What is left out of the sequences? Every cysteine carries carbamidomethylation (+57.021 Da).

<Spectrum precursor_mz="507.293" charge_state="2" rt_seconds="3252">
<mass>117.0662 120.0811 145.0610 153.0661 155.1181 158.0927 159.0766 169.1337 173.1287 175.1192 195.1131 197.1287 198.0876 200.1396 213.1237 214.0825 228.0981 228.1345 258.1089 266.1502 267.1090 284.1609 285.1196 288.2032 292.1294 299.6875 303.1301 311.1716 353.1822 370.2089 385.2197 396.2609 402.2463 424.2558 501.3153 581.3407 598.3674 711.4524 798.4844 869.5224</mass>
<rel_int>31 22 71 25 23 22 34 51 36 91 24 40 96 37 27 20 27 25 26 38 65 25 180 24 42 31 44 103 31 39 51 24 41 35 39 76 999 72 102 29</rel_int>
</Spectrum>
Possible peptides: {"GSASIPVNLR": "near certain"}
Modifications: none | Calculated mass: 1012.5665 Da | Matched intensity: 82% | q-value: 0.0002 | Source protein: Glutamyl aminopeptidase (Enpep, P16406) | Position in protein: 765-774
Identified fragments: [(175.1192, "y_1"), (288.2032, "y_2"), (402.2463, "y_3"), (501.3153, "y_4"), (598.3674, "y_5"), (299.6875, "y_5^2"), (711.4524, "y_6"), (798.4844, "y_7"), (869.5224, "y_8"), (145.0610, "b_2"), (303.1301, "b_4"), (158.0927, "y_1-NH3"), (385.2197, "y_3-NH3"), (581.3407, "y_5-NH3"), (198.0876, "b_3-H2O"), (285.1196, "b_4-H2O"), (117.0662, "a_2"), (159.0766, "int(SA)"), (169.1337, "int(PV-CO)"), (197.1287, "int(PV)"), (200.1396, "int(NL-CO)"), (228.1345, "int(NL)"), (311.1716, "int(PVN)"), (424.2558, "int(IPVN)")]

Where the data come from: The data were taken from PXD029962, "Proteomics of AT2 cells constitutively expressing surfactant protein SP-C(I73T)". This one is from Mus musculus. Sample conditions: strain: C57BL/6J; material: isolated lung alveolar type 2 cells; genotype: Sftpc I73T knock-in with Emc3 deletion in AT2 cells (I73T/CreERT;Emc3 flox/flox). Proteolysis was carried out with trypsin. The spectra come from Q Exactive HF, and fragmentation was by HCD.